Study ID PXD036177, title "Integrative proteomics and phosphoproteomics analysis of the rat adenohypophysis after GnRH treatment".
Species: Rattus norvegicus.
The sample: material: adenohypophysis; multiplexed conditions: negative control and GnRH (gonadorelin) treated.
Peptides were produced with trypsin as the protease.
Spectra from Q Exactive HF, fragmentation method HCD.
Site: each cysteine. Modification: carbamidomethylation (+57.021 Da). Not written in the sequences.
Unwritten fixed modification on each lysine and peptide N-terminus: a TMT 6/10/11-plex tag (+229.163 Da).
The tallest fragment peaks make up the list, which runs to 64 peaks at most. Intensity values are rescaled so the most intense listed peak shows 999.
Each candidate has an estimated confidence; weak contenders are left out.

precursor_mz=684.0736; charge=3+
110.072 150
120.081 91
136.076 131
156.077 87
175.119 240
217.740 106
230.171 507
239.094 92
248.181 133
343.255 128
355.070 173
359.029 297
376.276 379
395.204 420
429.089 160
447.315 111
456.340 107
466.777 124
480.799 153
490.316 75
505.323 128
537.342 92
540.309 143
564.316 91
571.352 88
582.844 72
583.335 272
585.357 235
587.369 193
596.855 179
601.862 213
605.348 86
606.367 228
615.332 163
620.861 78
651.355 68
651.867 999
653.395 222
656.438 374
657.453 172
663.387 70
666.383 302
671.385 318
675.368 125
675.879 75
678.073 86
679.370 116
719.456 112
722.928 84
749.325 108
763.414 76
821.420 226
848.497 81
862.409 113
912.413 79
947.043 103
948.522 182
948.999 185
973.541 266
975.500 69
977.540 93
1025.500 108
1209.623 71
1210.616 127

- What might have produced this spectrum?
  KSGGATIEELTEK [99%]

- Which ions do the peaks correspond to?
  230.17 [tag ion] | 376.28 [y1+] | 480.80 [b6++] | 505.32 [y2+] | 537.34 [b7++] | 601.86 [b8++] | 606.37 [y3+] | 651.36 [y10-H2O++] | 666.38 [b9++] | 678.07 [precursor-H2O+++] | 719.46 [y4+] | 722.93 [b10++] | 848.50 [y5+] | 977.54 [y6+]
Probable co-eluting peptide: LLVSSEDYGR/2 at m/z 684.37, with 175.12 [y1+] | 395.20 [y3+] | 456.34 [b2+] | 912.41 [y8+] | 973.54 [b7+] | 1025.50 [y9+]